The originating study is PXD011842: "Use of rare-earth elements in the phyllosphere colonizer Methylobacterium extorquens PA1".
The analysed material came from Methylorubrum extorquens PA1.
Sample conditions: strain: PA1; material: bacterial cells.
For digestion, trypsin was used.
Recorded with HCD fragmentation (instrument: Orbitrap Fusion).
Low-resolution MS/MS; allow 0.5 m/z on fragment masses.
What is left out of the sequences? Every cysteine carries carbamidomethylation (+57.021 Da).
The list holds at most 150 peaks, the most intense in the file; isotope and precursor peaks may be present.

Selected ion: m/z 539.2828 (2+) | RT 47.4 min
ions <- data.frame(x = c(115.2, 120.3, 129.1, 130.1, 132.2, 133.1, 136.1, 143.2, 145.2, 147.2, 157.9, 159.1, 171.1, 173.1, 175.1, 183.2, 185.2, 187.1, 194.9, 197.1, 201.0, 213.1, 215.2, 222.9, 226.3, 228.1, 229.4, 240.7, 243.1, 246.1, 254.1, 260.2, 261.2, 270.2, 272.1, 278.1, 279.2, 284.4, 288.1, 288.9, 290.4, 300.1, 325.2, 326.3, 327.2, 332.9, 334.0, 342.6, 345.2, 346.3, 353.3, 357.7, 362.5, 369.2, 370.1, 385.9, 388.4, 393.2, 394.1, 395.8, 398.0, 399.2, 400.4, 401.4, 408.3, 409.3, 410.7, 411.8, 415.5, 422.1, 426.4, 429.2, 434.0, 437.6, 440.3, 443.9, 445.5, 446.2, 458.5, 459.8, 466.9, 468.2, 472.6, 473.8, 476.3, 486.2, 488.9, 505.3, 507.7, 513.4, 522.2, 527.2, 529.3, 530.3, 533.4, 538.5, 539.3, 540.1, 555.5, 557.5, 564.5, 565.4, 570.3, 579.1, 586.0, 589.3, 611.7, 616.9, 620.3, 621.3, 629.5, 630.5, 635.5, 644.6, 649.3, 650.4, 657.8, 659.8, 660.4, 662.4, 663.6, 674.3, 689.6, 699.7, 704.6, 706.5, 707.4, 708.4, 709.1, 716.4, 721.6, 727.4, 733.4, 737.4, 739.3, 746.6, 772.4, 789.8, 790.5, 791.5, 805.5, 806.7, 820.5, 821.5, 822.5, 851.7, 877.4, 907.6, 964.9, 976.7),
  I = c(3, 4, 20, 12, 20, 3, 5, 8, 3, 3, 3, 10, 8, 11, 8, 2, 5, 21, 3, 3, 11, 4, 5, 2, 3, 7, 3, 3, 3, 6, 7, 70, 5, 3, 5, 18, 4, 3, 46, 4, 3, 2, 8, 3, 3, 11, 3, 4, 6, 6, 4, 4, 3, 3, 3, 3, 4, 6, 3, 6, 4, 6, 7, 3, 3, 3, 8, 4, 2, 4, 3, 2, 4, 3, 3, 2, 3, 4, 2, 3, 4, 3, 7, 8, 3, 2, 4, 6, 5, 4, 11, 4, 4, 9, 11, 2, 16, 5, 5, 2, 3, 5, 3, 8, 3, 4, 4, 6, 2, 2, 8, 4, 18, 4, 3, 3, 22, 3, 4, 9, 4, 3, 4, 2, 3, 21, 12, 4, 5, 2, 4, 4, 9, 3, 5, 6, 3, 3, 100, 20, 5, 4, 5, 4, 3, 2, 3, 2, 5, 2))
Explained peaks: y1-H2O (129.1), y1 (147.2), W immonium (159.1), y2 (246.1), a2 (260.2), b2 (288.1), b3 (345.2), b5-H2O (527.2), precursor-H2O^2+ (530.3), y5 (533.4), y6 (662.4), b7-H2O (727.4), y7 (733.4), y8-H2O (772.4), y8 (790.5), y8 isotope (791.5)
Ranked matches:
1) TWGAESLSVK: 0.99
Modified residues: none; Error: +0.8 ppm; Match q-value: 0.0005; Precursor neutral mass: 1076.551 Da